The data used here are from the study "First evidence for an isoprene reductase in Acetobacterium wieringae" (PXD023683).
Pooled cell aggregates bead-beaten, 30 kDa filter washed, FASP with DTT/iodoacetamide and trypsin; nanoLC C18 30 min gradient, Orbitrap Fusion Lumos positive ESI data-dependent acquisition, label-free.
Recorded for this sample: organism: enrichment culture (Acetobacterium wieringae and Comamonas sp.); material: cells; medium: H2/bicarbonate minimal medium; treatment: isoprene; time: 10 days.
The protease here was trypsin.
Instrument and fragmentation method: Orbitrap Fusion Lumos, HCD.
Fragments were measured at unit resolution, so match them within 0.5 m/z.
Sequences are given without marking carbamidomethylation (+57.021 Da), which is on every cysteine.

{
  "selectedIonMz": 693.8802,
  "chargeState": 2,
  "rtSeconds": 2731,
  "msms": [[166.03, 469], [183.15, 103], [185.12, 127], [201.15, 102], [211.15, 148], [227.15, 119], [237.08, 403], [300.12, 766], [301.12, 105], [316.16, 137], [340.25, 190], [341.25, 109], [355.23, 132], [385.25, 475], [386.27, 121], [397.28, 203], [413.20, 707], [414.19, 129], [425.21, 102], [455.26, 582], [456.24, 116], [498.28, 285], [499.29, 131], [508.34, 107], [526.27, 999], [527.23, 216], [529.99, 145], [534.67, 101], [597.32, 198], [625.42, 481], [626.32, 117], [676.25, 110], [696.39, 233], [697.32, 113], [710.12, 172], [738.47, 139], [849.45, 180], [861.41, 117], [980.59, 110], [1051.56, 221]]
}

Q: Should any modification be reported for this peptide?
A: No, there is none to report.

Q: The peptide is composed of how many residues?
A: 13 residues in total.

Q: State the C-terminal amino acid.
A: That is phenylalanine (F).

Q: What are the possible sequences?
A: LADIIPIEDAVAF 0.99

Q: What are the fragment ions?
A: 166.03 y1 | 237.08 y2 | 861.41 y8 | 185.12 b2 | 300.12 b3 | 413.20 b4 | 526.27 b5 | 980.59 b9 | 1051.56 b10 | 508.34 b5-H2O | 385.25 a4 | 498.28 a5 | 414.19 b4 13C | 527.23 b5 13C

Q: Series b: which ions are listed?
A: b2, b3, b4, b5, b9 and b10.